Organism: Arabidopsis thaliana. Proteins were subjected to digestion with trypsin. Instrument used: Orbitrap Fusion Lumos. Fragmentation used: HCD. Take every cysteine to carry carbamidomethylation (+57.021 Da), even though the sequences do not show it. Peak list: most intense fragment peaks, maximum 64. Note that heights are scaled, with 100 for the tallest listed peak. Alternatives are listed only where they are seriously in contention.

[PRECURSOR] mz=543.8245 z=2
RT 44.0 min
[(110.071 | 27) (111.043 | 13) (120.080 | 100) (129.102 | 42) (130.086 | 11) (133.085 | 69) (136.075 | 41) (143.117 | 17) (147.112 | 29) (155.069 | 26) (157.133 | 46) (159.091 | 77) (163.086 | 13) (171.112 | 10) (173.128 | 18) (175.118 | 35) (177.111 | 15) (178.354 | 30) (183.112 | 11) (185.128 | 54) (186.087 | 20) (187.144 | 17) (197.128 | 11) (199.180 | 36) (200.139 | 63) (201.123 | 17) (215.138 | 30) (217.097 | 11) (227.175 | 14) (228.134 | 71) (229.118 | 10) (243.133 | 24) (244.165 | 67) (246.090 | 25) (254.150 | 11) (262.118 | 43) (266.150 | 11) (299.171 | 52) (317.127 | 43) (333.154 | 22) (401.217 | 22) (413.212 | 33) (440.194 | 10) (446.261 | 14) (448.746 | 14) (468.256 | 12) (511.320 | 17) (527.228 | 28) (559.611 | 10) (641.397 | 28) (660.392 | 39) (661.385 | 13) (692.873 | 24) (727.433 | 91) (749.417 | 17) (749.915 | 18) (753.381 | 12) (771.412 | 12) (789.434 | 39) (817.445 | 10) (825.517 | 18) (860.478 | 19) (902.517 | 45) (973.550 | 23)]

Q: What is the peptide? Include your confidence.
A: LALETIDLAK, very strong, 99%

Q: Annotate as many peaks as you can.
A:
129.102 → y1-H2O
130.086 → y1-NH3
147.112 → y1
157.133 → a2
185.128 → b2
200.139 → y2-H2O
201.123 → y2-NH3
446.261 → y4
660.392 → y6
789.434 → y7
902.517 → y8
973.550 → y9

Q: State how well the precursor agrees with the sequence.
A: m/z calculated: 543.8239. Resulting error: +1.1 ppm.